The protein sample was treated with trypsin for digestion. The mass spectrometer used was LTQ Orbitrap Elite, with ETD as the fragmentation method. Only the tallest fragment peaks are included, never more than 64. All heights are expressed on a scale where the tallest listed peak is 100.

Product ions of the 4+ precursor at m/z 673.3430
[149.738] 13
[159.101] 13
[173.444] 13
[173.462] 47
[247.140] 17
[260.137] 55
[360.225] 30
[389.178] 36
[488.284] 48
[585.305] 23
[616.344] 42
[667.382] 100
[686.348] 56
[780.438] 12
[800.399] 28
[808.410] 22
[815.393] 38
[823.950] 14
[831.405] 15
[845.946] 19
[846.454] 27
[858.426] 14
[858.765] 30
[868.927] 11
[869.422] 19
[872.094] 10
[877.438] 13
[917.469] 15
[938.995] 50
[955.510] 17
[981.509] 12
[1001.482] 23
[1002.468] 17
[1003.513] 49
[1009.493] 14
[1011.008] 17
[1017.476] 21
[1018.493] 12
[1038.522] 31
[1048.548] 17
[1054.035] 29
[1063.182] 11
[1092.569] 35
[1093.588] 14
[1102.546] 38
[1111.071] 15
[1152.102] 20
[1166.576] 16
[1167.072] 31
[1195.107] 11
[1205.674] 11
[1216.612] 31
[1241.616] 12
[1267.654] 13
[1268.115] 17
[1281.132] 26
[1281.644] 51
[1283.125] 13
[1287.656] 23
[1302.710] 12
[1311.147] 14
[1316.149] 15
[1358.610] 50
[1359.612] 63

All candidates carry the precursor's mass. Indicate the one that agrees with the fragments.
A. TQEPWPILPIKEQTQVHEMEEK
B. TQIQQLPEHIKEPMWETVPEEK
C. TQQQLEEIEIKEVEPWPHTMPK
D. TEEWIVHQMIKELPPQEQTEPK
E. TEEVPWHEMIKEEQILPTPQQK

Candidate B: TQIQQLPEHIKEPMWETVPEEK.

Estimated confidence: very strong
Explained peaks:
c2+	247.140
z2+	260.137
c3+	360.225
z3+	389.178
c4+	488.284
z5+	585.305
c5+	616.344
c11++	667.382
z6+	686.348
c13++	780.438
z13++	800.399
z7+	815.393
y7+	831.405
c14++	845.946
c14++ M+1	846.454
z21+++	858.426
z21+++ M+1	858.765
z14++	868.927
z14++ M+1	869.422
c15++	938.995
c8+	955.510
z8+	1001.482
c16++	1003.513
z17++	1038.522
c17++	1054.035
c9+	1092.569
z18++	1102.546
c19++	1152.102
z19++	1166.576
z19++ M+1	1167.072
c10+	1205.674
c20++	1216.612
c21++	1281.132
c21++ M+1	1281.644
z11+	1358.610
z11+H+	1359.612